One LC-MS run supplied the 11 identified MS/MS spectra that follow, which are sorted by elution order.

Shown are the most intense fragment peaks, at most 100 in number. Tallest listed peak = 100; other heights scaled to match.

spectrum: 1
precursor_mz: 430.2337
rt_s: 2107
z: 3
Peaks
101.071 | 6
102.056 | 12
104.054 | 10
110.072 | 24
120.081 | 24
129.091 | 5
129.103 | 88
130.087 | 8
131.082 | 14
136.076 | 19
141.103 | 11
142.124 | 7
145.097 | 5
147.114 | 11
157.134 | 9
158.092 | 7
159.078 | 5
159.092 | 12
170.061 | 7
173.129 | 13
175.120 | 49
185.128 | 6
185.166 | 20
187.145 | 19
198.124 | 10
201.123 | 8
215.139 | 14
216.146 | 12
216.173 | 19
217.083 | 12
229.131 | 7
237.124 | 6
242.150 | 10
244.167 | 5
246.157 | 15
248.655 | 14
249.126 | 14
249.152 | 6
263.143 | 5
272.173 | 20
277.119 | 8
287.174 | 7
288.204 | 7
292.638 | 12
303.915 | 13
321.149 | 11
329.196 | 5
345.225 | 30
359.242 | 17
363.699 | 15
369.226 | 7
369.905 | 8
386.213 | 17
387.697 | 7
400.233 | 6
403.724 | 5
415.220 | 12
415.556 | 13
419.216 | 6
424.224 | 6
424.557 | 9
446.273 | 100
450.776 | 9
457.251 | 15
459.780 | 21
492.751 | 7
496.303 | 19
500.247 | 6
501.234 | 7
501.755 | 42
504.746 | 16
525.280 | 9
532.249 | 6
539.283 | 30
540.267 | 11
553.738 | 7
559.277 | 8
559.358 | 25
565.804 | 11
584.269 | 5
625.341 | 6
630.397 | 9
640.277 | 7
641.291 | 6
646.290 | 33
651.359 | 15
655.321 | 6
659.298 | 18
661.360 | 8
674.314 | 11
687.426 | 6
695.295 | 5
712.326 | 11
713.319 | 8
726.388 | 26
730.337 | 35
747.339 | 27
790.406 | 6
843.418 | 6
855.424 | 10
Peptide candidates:
#1 KDEQTGAITVAR, probability 0.99
From protein: MAGUK p55 subfamily member 7 (Mpp7, Q8BVD5) | Species: Mus musculus | Order not shown by the fragments: K1-Q4
Fragment assignments:
- y1, 175.120
- y2, 246.157
- y3, 345.225
- y4, 446.273
- y5, 559.358
- y6, 630.397
- y7, 687.426
- b4, 501.234
- b6, 659.298
- b7, 730.337
- b8, 843.418
- y1-NH3, 158.092
- y2-NH3, 229.131
- b5-H2O, 584.269
- b5-H2O^2+, 292.638
- b6-H2O, 641.291
- b6-H2O^2+, 321.149
- b7-H2O, 712.326
- b7-NH3, 713.319
- prec-H2O^3+, 424.224
- prec-NH3^3+, 424.557
- internal-GAI, 242.150
- immonium Q, 101.071
- immonium E, 102.056

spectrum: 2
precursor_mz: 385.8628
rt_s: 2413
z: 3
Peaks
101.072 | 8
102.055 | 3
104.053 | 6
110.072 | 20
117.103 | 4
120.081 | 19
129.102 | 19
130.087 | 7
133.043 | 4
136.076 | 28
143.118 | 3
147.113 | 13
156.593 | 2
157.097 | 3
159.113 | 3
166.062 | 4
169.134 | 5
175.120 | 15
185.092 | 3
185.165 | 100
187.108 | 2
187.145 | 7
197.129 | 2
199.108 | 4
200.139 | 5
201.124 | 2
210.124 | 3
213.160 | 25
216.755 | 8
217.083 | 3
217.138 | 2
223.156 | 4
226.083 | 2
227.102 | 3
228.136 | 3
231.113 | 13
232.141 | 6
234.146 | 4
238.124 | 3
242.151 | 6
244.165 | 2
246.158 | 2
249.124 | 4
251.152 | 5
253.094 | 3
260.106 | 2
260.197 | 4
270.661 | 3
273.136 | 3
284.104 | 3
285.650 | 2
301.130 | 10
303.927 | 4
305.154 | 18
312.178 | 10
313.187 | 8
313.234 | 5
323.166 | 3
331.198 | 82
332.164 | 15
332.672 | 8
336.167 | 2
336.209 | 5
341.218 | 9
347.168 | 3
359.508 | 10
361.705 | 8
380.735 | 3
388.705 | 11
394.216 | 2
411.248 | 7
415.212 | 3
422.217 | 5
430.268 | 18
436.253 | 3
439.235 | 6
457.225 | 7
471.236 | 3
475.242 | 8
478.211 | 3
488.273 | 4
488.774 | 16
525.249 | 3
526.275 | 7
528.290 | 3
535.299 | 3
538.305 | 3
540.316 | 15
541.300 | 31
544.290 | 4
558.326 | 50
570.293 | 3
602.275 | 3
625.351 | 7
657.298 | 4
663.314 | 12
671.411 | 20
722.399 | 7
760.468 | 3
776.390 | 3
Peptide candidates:
#1 VC(cam)SSPPIHMK, probability 0.90
From protein: Receptor-type tyrosine-protein phosphatase gamma (Ptprg, Q05909) | Species: Mus musculus | Order not shown by the fragments: V1-C2, H8-M9
Fragment assignments:
- y1, 147.113
- y3, 415.212
- y4, 528.290
- y5, 625.351
- y6, 722.399
- y6^2+, 361.705
- b2, 260.106
- y1-H2O, 129.102
- y1-NH3, 130.087
- immonium M, 104.053
- immonium H, 110.072
- immonium C(cam), 133.043
Likely co-fragmented peptide: VIQVPSK [z=2] - b2 213.160, y2 234.146, y3 331.198, b3 341.218, y4 430.268, y5 558.326, y6 671.411

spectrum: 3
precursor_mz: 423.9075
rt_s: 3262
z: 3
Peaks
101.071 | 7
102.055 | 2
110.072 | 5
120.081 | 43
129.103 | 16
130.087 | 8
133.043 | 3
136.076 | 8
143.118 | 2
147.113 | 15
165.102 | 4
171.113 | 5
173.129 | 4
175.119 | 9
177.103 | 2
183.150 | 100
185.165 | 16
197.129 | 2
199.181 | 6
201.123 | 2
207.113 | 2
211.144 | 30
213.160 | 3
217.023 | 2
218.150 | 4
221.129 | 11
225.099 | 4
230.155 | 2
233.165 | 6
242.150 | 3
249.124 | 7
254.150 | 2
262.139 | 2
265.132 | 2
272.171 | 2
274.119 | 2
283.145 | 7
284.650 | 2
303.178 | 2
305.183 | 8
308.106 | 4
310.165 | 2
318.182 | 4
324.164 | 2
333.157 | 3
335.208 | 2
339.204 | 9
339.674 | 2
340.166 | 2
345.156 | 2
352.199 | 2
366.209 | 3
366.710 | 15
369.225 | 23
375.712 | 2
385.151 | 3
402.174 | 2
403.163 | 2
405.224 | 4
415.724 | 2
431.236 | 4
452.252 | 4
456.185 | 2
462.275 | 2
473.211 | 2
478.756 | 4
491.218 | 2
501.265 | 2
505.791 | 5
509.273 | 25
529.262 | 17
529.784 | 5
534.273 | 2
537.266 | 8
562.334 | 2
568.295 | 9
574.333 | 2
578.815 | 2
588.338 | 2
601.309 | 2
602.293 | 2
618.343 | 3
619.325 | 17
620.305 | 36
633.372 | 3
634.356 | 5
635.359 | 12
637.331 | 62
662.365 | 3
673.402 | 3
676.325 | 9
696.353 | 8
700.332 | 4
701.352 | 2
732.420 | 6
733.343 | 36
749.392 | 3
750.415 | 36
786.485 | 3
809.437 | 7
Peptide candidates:
#1 LVTFLQHQQR, probability 0.90
From protein: 1-phosphatidylinositol 4,5-bisphosphate phosphodiesterase delta-1 (Plcd1, Q8R3B1) | Species: Mus musculus | Order not shown by the fragments: none
Fragment assignments:
- y1, 175.119
- y2, 303.178
- y3, 431.236
- y4, 568.295
- y4^2+, 284.650
- y5, 696.353
- y6, 809.437
- y6^2+, 405.224
- y7^2+, 478.756
- y9^2+, 578.815
- b2, 213.160
- y5-NH3^2+, 340.166
- a2, 185.165
- prec^2+, 635.359
- immonium Q, 101.071
- immonium H, 110.072
- immonium F, 120.081
Likely co-fragmented peptide: IGFC(cam)PPR [z=2] - b2 171.113, y2 272.171, b3 318.182, y3 369.225, y5 676.325, y6 733.343

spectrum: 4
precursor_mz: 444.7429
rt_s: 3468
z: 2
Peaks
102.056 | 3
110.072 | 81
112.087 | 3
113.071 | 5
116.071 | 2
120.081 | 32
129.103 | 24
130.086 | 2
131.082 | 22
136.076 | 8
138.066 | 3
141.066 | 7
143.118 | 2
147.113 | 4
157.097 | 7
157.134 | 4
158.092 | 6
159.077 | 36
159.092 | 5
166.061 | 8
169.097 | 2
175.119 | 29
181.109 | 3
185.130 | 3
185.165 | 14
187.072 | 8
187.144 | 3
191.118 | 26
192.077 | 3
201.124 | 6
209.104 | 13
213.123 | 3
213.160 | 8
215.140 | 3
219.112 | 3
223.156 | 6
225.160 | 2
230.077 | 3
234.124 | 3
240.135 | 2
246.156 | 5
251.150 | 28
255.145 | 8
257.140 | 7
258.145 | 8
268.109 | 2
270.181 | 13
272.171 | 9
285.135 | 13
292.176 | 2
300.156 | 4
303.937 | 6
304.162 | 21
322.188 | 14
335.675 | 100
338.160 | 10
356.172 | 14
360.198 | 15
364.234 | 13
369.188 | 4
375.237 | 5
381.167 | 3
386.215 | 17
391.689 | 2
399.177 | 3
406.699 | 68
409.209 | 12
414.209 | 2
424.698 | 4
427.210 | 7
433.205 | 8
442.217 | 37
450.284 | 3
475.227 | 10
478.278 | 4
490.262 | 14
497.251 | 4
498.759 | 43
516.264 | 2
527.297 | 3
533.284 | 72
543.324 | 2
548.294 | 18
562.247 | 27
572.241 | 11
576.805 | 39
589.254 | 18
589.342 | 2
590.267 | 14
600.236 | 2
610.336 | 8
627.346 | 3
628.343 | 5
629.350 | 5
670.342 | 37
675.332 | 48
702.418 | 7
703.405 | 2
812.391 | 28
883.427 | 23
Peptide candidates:
#1 GELVDLSR, probability 0.90
From protein: Coiled-coil and C2 domain-containing protein 1A (Cc2d1a, Q8K1A6) | Species: Mus musculus | Order not shown by the fragments: G1-E2, L6-S7
Fragment assignments:
- y1, 175.119
- y3, 375.237
- y4, 490.262
- y6, 702.418
- b2, 187.072
- b3, 300.156
- y1-NH3, 158.092
- a2, 159.077
- immonium E, 102.056
- immonium R-NH3, 112.087

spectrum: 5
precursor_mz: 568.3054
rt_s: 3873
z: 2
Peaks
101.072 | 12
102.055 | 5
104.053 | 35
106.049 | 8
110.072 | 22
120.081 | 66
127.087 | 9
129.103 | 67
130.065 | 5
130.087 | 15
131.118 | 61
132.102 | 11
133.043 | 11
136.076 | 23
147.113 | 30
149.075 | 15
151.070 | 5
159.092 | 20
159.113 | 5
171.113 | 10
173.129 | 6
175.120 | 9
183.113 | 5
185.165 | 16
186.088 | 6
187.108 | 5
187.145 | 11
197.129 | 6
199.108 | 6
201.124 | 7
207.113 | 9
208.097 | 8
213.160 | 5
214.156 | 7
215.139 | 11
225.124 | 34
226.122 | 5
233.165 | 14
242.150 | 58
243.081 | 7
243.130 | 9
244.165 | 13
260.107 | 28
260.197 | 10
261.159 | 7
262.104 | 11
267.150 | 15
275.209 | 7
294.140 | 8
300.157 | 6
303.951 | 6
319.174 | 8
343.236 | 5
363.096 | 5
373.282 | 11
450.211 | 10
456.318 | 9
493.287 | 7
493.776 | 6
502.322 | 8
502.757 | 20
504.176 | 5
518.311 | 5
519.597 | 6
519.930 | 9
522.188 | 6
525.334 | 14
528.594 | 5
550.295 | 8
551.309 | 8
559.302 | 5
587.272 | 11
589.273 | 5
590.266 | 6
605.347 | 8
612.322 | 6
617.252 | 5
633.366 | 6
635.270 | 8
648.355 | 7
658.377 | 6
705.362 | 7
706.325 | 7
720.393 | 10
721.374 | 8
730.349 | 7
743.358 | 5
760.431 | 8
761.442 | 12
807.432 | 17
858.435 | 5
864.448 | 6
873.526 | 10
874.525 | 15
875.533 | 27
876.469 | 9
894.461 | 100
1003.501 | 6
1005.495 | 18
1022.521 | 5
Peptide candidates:
#1 LQSSSMELLK, probability 0.99
From protein: E3 ubiquitin-protein ligase TRIM31 (Trim31, Q8R0K2) | Species: Mus musculus | Order not shown by the fragments: none
Fragment assignments:
- y1, 147.113
- y2, 260.197
- y3, 373.282
- y4, 502.322
- y5, 633.366
- y6, 720.393
- y7, 807.432
- y8, 894.461
- y9, 1022.521
- b2, 242.150
- y1-H2O, 129.103
- y1-NH3, 130.087
- y9-NH3, 1005.495
- y9-H2O^2+, 502.757
- b2-NH3, 225.124
- a2, 214.156
- prec-H2O^2+, 559.302
- internal-SSS, 262.104
- immonium Q, 101.072
- immonium E, 102.055
- immonium M, 104.053

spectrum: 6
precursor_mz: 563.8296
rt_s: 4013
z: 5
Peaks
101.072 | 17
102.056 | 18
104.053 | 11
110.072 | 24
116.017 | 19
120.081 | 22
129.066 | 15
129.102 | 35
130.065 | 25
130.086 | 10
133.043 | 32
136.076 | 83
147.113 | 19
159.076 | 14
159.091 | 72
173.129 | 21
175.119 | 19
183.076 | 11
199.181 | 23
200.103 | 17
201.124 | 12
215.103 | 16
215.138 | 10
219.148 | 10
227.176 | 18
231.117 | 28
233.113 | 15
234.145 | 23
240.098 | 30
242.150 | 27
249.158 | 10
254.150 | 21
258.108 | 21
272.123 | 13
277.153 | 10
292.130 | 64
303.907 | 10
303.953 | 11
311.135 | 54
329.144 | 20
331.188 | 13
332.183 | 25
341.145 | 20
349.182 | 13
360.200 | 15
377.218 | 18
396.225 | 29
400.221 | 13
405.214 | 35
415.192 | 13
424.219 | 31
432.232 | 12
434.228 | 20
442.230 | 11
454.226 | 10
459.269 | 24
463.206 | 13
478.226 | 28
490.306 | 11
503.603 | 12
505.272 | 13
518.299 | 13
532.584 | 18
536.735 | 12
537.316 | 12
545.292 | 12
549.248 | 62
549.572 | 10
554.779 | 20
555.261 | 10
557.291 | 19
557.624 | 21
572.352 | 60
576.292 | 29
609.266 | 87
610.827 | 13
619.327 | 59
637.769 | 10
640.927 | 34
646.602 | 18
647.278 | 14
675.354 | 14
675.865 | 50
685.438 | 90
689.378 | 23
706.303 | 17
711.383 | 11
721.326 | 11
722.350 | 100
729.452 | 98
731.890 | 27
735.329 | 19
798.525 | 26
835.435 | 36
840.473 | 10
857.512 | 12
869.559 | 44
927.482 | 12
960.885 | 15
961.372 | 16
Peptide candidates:
#1 FRQHMENEMAHYAC(cam)DC(cam)WDAESK, probability 0.99
From protein: Glycine--tRNA ligase (Gars1, Q9CZD3) | Species: Mus musculus | Order not shown by the fragments: F1-Q3, H4-E6, N7-E8, M9-A10, Y12-D15, A19-E20
Fragment assignments:
- y1, 147.113
- y2, 234.145
- y4, 434.228
- y5, 549.248
- y6, 735.329
- b3, 432.232
- b6^2+, 415.192
- b8^2+, 536.735
- b10^2+, 637.769
- b11^2+, 706.303
- b15^2+, 960.885
- b15^3+, 640.927
- y1-H2O, 129.102
- y1-NH3, 130.086
- b7-H2O^2+, 463.206
- immonium Q, 101.072
- immonium E, 102.056
- immonium M, 104.053
- immonium H, 110.072
- immonium F, 120.081
- immonium C(cam), 133.043
- immonium Y, 136.076
- immonium W, 159.091
Likely co-fragmented peptide: GAYLLMESSR [z=2] - b2 129.066, y1 175.119, b3 292.130, y3 349.182, b4 405.214, y4 478.226, b5 518.299, y5 609.266, y6 722.350, y7 835.435

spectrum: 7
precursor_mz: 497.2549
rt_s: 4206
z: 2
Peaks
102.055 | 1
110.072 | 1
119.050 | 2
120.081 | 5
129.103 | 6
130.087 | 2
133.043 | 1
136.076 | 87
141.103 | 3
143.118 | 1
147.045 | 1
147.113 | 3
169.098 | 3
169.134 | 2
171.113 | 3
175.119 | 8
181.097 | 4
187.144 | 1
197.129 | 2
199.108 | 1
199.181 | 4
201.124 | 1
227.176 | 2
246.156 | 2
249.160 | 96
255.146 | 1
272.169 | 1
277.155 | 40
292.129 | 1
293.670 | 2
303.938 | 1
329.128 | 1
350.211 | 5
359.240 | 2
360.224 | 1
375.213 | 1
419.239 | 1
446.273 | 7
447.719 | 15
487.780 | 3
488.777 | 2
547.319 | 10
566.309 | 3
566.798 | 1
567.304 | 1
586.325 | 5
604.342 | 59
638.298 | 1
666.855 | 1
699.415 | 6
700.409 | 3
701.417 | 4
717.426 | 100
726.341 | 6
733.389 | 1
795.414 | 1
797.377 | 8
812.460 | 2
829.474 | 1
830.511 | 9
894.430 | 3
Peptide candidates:
#1 VPAC(cam)FFPR, probability 0.90
From protein: Sucrase-isomaltase, intestinal (Mgam2-ps, A0A571BDS5) | Species: Mus musculus | Order not shown by the fragments: none
Fragment assignments:
- y1, 175.119
- y2, 272.169
- y3, 419.239
- y4, 566.309
- y5, 726.341
- y6, 797.377
- y7, 894.430
- y7^2+, 447.719
- b2, 197.129
- y2-NH3, 255.146
- a2, 169.134
- immonium F, 120.081
- immonium C(cam), 133.043

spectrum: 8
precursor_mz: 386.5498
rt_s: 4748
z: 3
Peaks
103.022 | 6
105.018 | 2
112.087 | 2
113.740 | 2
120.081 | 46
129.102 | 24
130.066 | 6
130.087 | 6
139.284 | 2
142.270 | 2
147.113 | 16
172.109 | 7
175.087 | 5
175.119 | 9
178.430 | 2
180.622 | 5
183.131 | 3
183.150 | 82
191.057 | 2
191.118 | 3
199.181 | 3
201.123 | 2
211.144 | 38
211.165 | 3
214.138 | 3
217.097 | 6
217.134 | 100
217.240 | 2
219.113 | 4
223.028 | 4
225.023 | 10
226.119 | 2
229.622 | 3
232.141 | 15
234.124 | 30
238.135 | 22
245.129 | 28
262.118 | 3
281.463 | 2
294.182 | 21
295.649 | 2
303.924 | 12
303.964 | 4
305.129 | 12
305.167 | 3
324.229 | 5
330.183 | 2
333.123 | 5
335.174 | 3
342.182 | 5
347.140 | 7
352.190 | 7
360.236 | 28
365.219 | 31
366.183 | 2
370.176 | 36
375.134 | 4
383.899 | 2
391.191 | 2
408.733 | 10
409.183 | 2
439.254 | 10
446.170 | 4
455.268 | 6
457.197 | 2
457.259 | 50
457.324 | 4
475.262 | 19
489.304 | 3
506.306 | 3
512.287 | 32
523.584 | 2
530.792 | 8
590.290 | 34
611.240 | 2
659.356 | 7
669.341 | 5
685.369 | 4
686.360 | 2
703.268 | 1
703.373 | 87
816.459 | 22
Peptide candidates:
#1 MLPLSERPSK, probability 0.90
From protein: Interferon regulatory factor 2 (Irf2, P23906) | Species: Mus musculus | Order not shown by the fragments: M1-L2, S5-S9
Fragment assignments:
- y1, 147.113
- y6, 703.373
- y6^2+, 352.190
- y7, 816.459
- y7^2+, 408.733
- y8^2+, 457.259
- b2, 245.129
- b3, 342.182
- b4, 455.268
- y1-H2O, 129.102
- y1-NH3, 130.087
- y6-H2O, 685.369
- a2, 217.134
- internal-LPL, 324.229
- immonium R-NH3, 112.087

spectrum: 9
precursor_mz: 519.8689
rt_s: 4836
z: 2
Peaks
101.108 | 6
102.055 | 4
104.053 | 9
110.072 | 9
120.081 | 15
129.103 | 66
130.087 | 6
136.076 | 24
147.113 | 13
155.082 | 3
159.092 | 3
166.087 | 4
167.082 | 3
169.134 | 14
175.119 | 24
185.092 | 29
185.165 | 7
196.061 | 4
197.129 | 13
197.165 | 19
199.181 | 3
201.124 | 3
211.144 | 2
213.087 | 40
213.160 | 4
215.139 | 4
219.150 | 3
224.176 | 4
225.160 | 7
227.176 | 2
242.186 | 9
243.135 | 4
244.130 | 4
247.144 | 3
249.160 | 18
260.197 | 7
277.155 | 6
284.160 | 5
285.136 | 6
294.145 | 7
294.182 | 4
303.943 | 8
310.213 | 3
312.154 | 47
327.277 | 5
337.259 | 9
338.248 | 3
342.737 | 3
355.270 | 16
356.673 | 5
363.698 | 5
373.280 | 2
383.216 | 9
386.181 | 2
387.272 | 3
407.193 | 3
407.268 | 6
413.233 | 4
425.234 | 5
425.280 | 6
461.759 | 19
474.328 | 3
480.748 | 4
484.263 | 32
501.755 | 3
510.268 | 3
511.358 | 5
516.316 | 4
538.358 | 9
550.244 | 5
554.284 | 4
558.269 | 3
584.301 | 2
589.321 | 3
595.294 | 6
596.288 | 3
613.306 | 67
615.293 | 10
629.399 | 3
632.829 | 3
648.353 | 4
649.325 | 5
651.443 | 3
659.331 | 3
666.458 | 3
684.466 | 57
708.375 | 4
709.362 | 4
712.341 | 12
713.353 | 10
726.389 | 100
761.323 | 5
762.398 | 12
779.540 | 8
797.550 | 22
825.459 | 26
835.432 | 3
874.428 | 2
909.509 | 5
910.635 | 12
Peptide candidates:
#1 KLIPLTIIK, probability 0.99
From protein: ABI family member 3 binding protein (Abi3bp, A0A338P6S8) | Species: Mus musculus | Order not shown by the fragments: P4-L5
Fragment assignments:
- y1, 147.113
- y2, 260.197
- y3, 373.280
- y4, 474.328
- y6, 684.466
- y6^2+, 342.737
- y7, 797.550
- y8, 910.635
- b2, 242.186
- b3, 355.270
- b6, 666.458
- b7, 779.540
- y1-H2O, 129.103
- y1-NH3, 130.087
- b2-H2O, 224.176
- b2-NH3, 225.160
- b3-H2O, 337.259
- b3-NH3, 338.248
- a1, 101.108
- a3, 327.277
- prec-NH3^2+, 511.358

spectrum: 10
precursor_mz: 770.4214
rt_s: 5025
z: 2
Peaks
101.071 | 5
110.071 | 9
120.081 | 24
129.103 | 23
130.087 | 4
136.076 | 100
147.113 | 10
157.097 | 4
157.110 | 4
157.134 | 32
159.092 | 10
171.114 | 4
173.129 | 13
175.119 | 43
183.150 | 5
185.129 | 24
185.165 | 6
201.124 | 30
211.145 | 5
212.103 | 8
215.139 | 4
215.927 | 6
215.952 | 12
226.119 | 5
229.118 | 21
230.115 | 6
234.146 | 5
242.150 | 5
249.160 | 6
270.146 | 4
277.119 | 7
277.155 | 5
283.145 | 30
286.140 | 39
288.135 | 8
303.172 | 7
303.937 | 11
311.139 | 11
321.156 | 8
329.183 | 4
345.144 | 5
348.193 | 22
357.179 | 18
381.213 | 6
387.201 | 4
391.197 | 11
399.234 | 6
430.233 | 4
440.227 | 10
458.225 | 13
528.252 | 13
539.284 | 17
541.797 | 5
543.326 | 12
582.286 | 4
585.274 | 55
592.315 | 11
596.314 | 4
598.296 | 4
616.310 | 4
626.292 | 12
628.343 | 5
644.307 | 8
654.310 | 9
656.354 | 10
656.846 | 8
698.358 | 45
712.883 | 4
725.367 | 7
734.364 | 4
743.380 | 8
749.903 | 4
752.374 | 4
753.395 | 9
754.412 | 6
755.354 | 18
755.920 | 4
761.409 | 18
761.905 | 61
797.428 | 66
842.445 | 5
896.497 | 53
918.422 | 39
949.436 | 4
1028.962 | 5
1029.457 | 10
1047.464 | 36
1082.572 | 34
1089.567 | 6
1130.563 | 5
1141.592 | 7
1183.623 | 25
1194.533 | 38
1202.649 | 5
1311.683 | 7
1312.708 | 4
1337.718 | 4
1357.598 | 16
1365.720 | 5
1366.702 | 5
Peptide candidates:
#1 RLENFASLSALYR, probability 0.90
From protein: Acyl-coenzyme A diphosphatase NUDT19 (Nudt19, P11930) | Species: Mus musculus | Order not shown by the fragments: R1-E3, N4-A10
Fragment assignments:
- y1, 175.119
- y10, 1141.592
- b3, 399.234
- b10, 1089.567
- b11, 1202.649
- b12, 1365.720
- y1-H2O, 157.110
- y2-NH3, 321.156
- y5-NH3, 592.315
- y12-NH3, 1366.702
- a12, 1337.718
- prec-H2O^2+, 761.409
- prec-NH3^2+, 761.905
- internal-ALY, 348.193
- immonium F, 120.081
- immonium Y, 136.076
Likely co-fragmented peptide: DLGATWVVLGHSER [z=2] - b2 229.118, b3 286.140, b5 458.225, y4 528.252, y5 585.274, b6 644.307, y6 698.358, y7 797.428, y8 896.497, y9 1082.572, y10 1183.623, y12 1311.683

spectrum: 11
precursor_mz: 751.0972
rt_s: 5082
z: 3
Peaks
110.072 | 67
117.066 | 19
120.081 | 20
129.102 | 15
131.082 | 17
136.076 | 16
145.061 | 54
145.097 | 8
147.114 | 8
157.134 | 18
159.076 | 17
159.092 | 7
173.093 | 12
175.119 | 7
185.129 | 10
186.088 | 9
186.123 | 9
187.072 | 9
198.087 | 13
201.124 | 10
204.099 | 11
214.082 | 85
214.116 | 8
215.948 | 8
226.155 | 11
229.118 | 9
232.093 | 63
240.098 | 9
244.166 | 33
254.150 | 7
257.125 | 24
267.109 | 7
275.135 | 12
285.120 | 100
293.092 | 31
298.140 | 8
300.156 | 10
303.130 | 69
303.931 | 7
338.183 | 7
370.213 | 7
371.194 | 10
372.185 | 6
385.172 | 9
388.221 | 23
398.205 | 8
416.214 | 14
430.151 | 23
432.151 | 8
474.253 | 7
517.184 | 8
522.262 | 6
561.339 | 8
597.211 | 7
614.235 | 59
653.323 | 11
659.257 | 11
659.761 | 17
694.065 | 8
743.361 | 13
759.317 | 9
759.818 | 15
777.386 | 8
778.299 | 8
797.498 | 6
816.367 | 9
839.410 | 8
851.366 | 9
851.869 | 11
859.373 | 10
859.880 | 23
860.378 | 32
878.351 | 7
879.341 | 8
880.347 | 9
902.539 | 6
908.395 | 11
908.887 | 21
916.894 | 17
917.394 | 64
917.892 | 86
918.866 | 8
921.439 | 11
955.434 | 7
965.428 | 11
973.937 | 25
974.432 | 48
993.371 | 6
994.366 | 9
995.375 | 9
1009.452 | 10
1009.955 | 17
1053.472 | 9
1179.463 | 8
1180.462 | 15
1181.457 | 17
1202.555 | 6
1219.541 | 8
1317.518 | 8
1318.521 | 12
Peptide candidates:
#1 TALEENPKKPIQDLLLSSVR, probability 0.90
From protein: Phosducin-like protein 3 (Pdcl3, Q8BVF2) | Species: Mus musculus | Order not shown by the fragments: T1-A2, L3-N6, P7-Q12, D13-L15, L16-V19
Fragment assignments:
- y1, 175.119
- y5, 561.339
- y8, 902.539
- y14^2+, 797.498
- b2, 173.093
- a2, 145.097

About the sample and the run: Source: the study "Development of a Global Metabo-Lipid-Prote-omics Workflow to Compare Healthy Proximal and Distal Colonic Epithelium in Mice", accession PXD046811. The origin of the sample is Mus musculus. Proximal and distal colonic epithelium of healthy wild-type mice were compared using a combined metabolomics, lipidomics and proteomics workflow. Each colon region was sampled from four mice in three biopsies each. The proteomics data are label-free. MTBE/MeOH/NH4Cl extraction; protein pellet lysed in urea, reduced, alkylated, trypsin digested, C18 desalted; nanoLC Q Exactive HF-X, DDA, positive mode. Sample details: genotype: wild type; health: healthy. Protease used: trypsin. For these measurements the instrument was Q Exactive HF-X and fragmentation was done by HCD.